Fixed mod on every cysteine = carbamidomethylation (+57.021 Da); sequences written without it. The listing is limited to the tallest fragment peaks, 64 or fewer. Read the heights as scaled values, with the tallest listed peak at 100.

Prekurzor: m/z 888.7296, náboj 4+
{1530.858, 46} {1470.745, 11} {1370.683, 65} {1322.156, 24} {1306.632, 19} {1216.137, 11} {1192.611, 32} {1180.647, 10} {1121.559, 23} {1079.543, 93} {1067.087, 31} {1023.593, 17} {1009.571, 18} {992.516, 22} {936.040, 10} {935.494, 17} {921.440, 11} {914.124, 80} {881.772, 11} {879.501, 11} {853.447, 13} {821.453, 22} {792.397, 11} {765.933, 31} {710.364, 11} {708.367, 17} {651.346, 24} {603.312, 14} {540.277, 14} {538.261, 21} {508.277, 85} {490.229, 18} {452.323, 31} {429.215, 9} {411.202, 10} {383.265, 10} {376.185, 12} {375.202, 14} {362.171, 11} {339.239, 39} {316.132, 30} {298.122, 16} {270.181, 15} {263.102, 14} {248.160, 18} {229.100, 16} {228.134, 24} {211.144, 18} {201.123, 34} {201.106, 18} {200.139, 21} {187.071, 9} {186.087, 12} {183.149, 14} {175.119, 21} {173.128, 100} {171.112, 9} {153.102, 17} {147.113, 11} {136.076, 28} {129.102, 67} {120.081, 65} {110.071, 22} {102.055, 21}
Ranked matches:
  SIEAHIGINGEANLDFLNIPLKIPEMTLPYTK - 0.99
Mods: none
Molecular formula: C162H259N39O48S
Precursor error: +4.1 ppm
Share of listed intensity explained: 71%
Backbone bonds with an ion: 19 of 31
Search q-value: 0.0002
Precursor neutral mass: 3550.889 Da
Order taken from the database: S1-I2, E3-H5, A12-N13, N18-I19, P20-I23, P24-E25, M26-L28, P29-Y30
Peak labels: 102.055 imm(E), 110.071 imm(H), 120.081 imm(F), 129.102 y1-H2O, 136.076 imm(Y), 147.113 y1, 171.112 int IG, 173.128 a2, 183.149 int IP-CO, 186.087 int AN, 187.071 int GE, 200.139 int IN-CO, 201.123 b2, 211.144 int IP, 228.134 int IN, 248.160 y2, 263.102 int DF, 339.239 int PLK, 362.171 int PYT, 375.202 int FLN, 376.185 int LDF, 452.323 int IPLK, 490.229 int NLDF, 508.277 y4, 538.261 b5, 540.277 y9^2, 651.346 b6, 708.367 b7, 710.364 b14^2, 765.933 y13^2, 821.453 b8, 853.447 y7, 879.501 y15^2, 935.494 b9, 936.040 y16^2, 992.516 b10, 1009.571 y17^2, 1067.087 y18^2, 1079.543 y9, 1121.559 b11, 1306.632 b13, 1530.858 y13

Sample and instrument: Protein cleavage by trypsin. Instrument used: Q Exactive HF-X.